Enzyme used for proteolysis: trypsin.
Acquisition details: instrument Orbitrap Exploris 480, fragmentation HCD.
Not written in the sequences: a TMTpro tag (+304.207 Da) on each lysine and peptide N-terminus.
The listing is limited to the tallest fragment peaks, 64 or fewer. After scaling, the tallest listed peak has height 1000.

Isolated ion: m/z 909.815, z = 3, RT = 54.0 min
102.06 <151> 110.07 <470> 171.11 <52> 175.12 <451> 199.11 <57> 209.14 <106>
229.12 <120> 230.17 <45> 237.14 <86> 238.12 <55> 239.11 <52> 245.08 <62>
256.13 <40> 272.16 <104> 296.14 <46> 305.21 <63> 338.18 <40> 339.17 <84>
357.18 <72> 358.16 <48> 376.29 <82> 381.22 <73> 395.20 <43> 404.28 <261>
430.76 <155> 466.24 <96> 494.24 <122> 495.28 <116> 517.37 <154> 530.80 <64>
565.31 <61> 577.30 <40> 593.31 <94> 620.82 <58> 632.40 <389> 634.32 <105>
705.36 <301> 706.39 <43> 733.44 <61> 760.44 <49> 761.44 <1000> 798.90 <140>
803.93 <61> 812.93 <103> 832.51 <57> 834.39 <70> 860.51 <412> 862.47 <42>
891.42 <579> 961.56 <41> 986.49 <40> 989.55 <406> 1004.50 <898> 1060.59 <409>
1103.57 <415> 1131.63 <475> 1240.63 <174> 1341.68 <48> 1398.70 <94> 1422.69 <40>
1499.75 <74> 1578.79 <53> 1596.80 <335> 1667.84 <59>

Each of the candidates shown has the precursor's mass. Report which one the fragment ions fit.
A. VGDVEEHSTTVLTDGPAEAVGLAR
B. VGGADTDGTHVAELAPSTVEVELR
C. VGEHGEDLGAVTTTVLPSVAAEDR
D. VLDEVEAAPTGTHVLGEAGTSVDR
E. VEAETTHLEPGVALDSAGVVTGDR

VLDEVEAAPTGTHVLGEAGTSVDR, listed as D. Matched ions (b and y): 2 for A, 2 for B, 2 for C, 26 for D and 2 for E.

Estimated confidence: secure, 99%
Peak identities:
175.12,y1
577.30,y5
634.32,y6
705.36,y7
834.39,y8
891.42,y9
1004.50,y10
1103.57,y11
1240.63,y12
620.82,y12++
1341.68,y13
1398.70,y14
1499.75,y15
1596.80,y16
798.90,y16++
1667.84,y17
404.28,b1
517.37,b2
632.40,b3
761.44,b4
860.51,b5
989.55,b6
1060.59,b7
1131.63,b8
812.93,b13++
862.47,b14++
986.49,y10-H2O
494.24,y10-NH3++
1578.79,y16-H2O
803.93,b13-H2O++
376.29,a1
733.44,a4
832.51,a5
961.56,a6
171.11,int. LG
199.11,int. PT
209.14,int. HV-CO
229.12,int. LD
237.14,int. HV
238.12,int. PTG-H2O
239.11,int. TH
245.08,int. DE
256.13,int. PTG
296.14,int. GTH
338.18,int. THV
357.18,int. PTGT
358.16,int. LDE
395.20,int. GTHV
593.31,int. PTGTHV
102.06,immonium E
110.07,immonium H
305.21,whole tag